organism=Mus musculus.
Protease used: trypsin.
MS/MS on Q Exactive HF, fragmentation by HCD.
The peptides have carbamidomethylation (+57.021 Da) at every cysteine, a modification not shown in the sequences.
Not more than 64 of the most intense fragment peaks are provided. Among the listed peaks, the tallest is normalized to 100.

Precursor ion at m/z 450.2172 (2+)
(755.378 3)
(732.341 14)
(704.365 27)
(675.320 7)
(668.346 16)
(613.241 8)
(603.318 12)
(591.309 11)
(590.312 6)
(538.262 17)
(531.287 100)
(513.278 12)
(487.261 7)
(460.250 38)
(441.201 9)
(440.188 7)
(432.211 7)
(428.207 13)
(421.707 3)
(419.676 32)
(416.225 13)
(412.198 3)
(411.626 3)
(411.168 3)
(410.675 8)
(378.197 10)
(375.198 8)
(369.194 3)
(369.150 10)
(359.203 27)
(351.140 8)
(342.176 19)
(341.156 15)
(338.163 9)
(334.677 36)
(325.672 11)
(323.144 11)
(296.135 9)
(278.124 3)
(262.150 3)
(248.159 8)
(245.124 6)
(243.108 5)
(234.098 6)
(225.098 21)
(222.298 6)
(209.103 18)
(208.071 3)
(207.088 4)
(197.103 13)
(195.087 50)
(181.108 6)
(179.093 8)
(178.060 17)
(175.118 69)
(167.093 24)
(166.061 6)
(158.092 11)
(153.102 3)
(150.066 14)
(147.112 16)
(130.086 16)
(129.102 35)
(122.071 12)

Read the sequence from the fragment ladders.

The precursor has m/z 450.2172 and charge 2+, which gives a neutral mass of 898.420 Da.

y series, C-terminal end first, starting from the mass of water plus a proton (19.018):
y1 175.118: +156.100 = R
y2 262.150: +87.032 = S
y3 359.203: +97.053 = P
y4 460.250: +101.047 = T
y5 531.287: +71.037 = A
y6 668.346: +137.059 = H
y7 755.378: +87.032 = S
End of the y ladder to MH+: 144.05 = a mass that would fit G + S

b ladder from the N-terminus, baseline proton = 1.007:
b? 369.150: +368.143 = residues left unassigned
b? 440.188: +71.038 = A

Partial sequence: [gap 144.05]SHATPSR.

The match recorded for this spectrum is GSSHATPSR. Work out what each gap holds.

The gap of 144.05 is GS, calculated 144.053.
Total: 898.426 Da calculated, 898.420 Da from the precursor.

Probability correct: 0.99
Explained peaks: 175.12 [y1]; 262.15 [y2]; 359.20 [y3]; 460.25 [y4]; 531.29 [y5]; 668.35 [y6]; 334.68 [y6(2+)]; 755.38 [y7]; 421.71 [y8(2+)]; 369.15 [b4]; 440.19 [b5]; 158.09 [y1-NH3]; 245.12 [y2-NH3]; 342.18 [y3-NH3]; 513.28 [y5-H2O]; 325.67 [y6-H2O(2+)]; 351.14 [b4-H2O]; 341.16 [a4]; 181.11 [int. HA-CO]; 197.10 [int. SH-CO]; 207.09 [int. SH-H2O]; 209.10 [int. HA]; 225.10 [int. SH]; 278.12 [int. SHA-H2O]; 296.14 [int. SHA]